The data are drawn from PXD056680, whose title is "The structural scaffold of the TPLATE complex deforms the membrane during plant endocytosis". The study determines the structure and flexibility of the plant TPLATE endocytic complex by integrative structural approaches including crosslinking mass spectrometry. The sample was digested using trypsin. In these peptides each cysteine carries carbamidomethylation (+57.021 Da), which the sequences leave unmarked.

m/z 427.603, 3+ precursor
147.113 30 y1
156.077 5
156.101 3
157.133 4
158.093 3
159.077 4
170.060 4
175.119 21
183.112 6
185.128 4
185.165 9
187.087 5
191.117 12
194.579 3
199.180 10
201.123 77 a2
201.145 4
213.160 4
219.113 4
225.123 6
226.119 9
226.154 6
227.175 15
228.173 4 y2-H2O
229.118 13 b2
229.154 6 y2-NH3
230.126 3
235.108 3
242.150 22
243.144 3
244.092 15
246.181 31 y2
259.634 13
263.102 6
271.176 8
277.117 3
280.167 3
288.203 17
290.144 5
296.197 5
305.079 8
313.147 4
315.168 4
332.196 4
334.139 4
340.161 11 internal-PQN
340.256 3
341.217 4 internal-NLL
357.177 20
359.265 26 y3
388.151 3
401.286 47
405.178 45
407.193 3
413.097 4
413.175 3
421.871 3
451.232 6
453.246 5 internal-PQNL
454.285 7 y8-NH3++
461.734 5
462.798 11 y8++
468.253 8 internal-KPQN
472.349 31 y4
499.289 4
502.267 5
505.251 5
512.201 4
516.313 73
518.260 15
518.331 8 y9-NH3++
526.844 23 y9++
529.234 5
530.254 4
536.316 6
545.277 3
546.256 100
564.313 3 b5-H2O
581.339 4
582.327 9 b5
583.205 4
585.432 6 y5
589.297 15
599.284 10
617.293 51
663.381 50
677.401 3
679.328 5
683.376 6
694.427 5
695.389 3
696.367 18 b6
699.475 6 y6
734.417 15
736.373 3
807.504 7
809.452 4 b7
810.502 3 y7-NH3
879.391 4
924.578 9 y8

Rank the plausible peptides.
1. DLKPQNLLLVK 0.99

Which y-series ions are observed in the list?
y1, y2, y3, y4, y5, y6, y8 and y9.

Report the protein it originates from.
Cyclin-dependent kinase B1-1 (CDKB1-1, P25859), residues 142 to 152; number of other genes with the same peptide: 1.

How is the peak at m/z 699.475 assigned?
m/z 699.475: y6, the last 6 residues (NLLLVK), charge 1+.

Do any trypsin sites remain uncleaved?
No.